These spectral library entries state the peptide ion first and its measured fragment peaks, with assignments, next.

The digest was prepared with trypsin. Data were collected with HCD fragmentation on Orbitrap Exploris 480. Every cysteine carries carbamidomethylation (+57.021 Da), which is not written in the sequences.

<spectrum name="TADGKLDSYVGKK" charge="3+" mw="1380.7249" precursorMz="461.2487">
<mzs>110.0712 113.0708 120.0806 127.0865 129.1021 130.0861 131.0811 136.0755 138.0549 141.0655 143.1176 145.0969 147.1126 158.0919 159.0765 169.1334 173.0920 175.1188 185.1643 186.0889 186.1232 197.1268 200.1395 201.1225 202.0842 204.1343 215.1387 218.1503 219.0805 226.1186 243.1326 249.1590 261.1567 265.1186 283.1399 304.6435 332.2286 341.0181 359.0282 382.6677 389.2495 392.1972 409.2198 429.0897 431.2978 453.7340 488.3197 504.2822 508.2852 530.2559 531.3411 547.8135 601.4039 603.3579 605.3257 635.3173 681.3938 704.4153 722.4279 734.3857 747.4609 795.3858 796.4186 909.5003</mzs>
<intensities>14 8 7 5 100 23 13 50 7 6 4 49 34 11 9 4 16 18 5 7 24 4 6 4 5 13 7 5 4 5 5 4 4 5 6 4 10 5 11 5 6 4 5 6 6 4 10 4 9 13 4 8 7 4 8 9 5 5 4 7 4 13 12 16</intensities>
<label>"" "" "" "" "y1-H2O" "y1-NH3" "" "imm Y" "" "" "" "a2" "y1" "" "" "" "b2" "" "" "" "" "" "" "" "" "" "" "" "" "" "" "" "" "" "" "" "y3" "" "" "" "" "" "" "" "y4" "" "" "" "" "" "" "y10++" "" "" "y11++" "" "y6" "" "" "" "" "" "y7" "y8"</label>
</spectrum>
ID confidence: very strong, 98%

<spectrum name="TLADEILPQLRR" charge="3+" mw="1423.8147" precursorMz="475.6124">
<mzs>110.0703 112.0860 120.0798 129.1011 132.1011 136.0747 141.0647 142.1213 143.1166 157.1326 159.0752 169.1328 171.1113 171.1484 175.1177 185.1272 187.0703 187.1427 197.1273 199.1787 215.1376 227.1727 240.1327 243.1313 245.0738 283.1420 316.1116 326.6959 335.2096 358.1595 391.7509 401.2017 429.1945 448.2921 495.2967 503.8053 512.8129 514.3060 570.3260 596.8375 605.8442 608.3807 609.3768 627.3900 652.3839 662.3851 669.4104 750.3958 765.4669 782.4889 828.4402 878.5589 1036.5710 1054.5746</mzs>
<intensities>1 2 8 2 1 3 2 3 5 3 2 2 1 2 12 2 7 100 2 4 21 1 1 3 4 2 14 4 11 2 6 3 6 11 3 3 31 2 18 1 69 1 1 2 16 7 11 3 5 3 1 1 3 2</intensities>
<label>"" "imm R-NH3" "" "" "" "" "" "" "" "int. LA-CO" "int. AD-CO" "" "" "" "y1" "int. LA" "int. AD" "a2" "b2-H2O" "int. IL-CO" "b2" "int. IL" "" "int. EI" "int. DE" "" "int. ADE" "y5-NH3++" "y5++" "int. DEI" "y6++" "b4" "int. LADE" "y7++" "int. PQLR" "y8-H2O++" "y8++" "" "y9++" "y10-H2O++" "y10++" "" "" "" "y5-NH3" "y11++" "y5" "" "y6-NH3" "y6" "" "y7-NH3" "" ""</label>
</spectrum>
ID confidence: very strong, 99%

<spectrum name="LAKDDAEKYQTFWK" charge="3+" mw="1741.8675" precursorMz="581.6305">
<mzs>110.0703 120.0799 129.1013 130.0854 136.0748 143.1168 147.1118 157.1325 159.0753 159.0909 159.1115 169.1324 171.1118 173.1268 175.1180 183.1479 185.1273 185.1631 187.1096 187.1428 197.1274 199.1792 200.1381 201.1216 213.1582 215.1377 217.1345 228.1332 229.1170 235.1430 240.1321 243.1315 244.1281 258.1440 261.1551 274.1855 315.1651 333.1893 480.2658 520.5834 572.2896 636.3777 678.3157 691.3497 692.3454 709.3649 715.8268 716.3372 761.4103 779.8679 780.3826 815.3939 848.4404 872.4221 901.5281 921.4953 943.4603 944.4818 947.5084 949.4866 1000.5051 1050.5381 1056.5510 1090.4915</mzs>
<intensities>10 28 100 21 33 6 33 18 4 22 5 9 4 4 12 4 8 7 4 34 4 12 9 8 4 32 5 4 4 8 5 6 5 4 5 6 4 10 4 4 4 4 5 4 4 5 7 6 4 5 6 7 21 10 5 5 7 4 16 5 4 4 4 4</intensities>
<label>"" "imm F" "y1-H2O" "y1-NH3" "imm Y" "" "y1" "a2" "" "imm W" "" "" "" "" "" "" "b2" "" "" "" "" "" "" "" "" "" "" "" "" "" "" "" "" "" "" "" "int. AKD" "y2" "" "" "" "" "" "y5-H2O" "" "y5" "y11++" "" "" "y12++" "" "y13++" "" "y6" "" "" "" "" "" "" "" "" "" ""</label>
</spectrum>
ID confidence: very strong, 99%

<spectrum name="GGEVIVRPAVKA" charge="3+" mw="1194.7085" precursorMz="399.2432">
<mzs>110.0709 115.0499 120.0805 129.1019 130.0498 130.0861 136.0754 141.0656 143.1173 147.1126 155.1175 156.0764 159.0761 169.0968 169.1331 175.1186 183.1124 185.1644 187.0703 187.1433 197.1283 201.1230 203.1215 213.1594 218.1497 226.1546 229.1172 244.0930 244.1649 249.1591 260.1960 292.1661 321.2077 366.7047 369.2644 370.7414 382.2205 383.2021 391.2335 424.2667 427.2831 439.2341 473.2132 476.8180 495.3393 519.3306 523.3340 537.3570 586.3289 608.4227 636.4182 649.3632 651.4318 659.3460 682.3923 699.3326 707.4922 735.4844 740.4739 764.5159 817.4505 818.5285 846.5161 853.5536</mzs>
<intensities>8 30 32 100 5 15 40 6 5 29 9 4 9 6 4 12 11 26 8 8 4 15 6 8 14 9 3 15 30 13 3 3 4 9 4 9 4 4 10 3 13 6 4 5 3 8 6 4 17 10 18 4 9 5 11 6 9 10 9 4 4 4 3 5</intensities>
<label>"" "b2" "" "" "" "" "" "" "" "" "" "" "" "" "" "" "" "" "" "" "" "y2-NH3" "" "" "y2" "" "" "b3" "" "" "" "" "y6++" "" "" "y7++" "" "" "" "" "y8++" "" "" "y9++" "" "" "" "" "" "" "" "" "" "" "" "" "" "" "y7" "" "" "" "" "y8"</label>
</spectrum>
ID confidence: very strong, 99%